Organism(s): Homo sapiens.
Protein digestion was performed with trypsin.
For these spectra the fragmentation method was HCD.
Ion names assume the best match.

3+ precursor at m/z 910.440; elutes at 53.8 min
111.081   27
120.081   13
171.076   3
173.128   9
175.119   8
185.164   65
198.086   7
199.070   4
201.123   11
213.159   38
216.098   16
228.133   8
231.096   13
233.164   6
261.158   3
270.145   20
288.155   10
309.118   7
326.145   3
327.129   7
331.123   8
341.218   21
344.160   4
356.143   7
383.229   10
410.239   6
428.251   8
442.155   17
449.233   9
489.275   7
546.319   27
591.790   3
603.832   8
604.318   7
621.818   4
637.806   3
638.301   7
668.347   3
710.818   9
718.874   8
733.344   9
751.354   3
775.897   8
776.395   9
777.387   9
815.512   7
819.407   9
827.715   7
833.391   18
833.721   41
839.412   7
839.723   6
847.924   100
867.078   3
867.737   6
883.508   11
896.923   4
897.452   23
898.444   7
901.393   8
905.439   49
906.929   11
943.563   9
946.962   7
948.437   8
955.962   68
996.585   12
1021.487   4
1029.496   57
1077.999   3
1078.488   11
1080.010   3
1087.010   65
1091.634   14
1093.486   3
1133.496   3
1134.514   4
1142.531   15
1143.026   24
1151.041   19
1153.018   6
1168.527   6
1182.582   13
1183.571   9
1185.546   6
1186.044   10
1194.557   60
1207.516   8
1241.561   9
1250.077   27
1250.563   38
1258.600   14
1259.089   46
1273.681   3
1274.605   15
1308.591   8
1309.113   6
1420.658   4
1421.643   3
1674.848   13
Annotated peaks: 175.119 -> y1; 1091.634 -> y9; 546.319 -> y9^2; 603.832 -> y10^2; 668.347 -> y11^2; 718.874 -> y12^2; 775.897 -> y13^2; 819.407 -> y14^2; 847.924 -> y15^2; 905.439 -> y16^2; 955.962 -> y17^2; 1029.496 -> y18^2; 1087.010 -> y19^2; 1151.041 -> y20^2; 1194.557 -> y21^2; 213.159 -> b2; 341.218 -> b3; 428.251 -> b4; 839.412 -> y15-NH3^2; 896.923 -> y16-NH3^2; 946.962 -> y17-H2O^2; 1077.999 -> y19-H2O^2; 1078.488 -> y19-NH3^2; 1142.531 -> y20-NH3^2; 1185.546 -> y21-H2O^2; 1186.044 -> y21-NH3^2; 1250.077 -> y22-NH3^2; 410.239 -> b4-H2O; 185.164 -> a2; 198.086 -> int QS-H2O; 216.098 -> int QS; 228.133 -> int VQ; 231.096 -> int TE; 233.164 -> int LF-CO; 261.158 -> int LF; 331.123 -> int SQD; 120.081 -> F immonium; 776.395 -> y13^2 13C; 1143.026 -> y20-NH3^2 13C
Ranked matches:
1. IVQSQDFTDGSNTEDSNLRLFVSR with an M+1 precursor (prob. 0.90)
Mods: none; Explained intensity: 58%; Bonds covered: 15 of 23; Residues the ladder does not order: I1-V2, S16-S23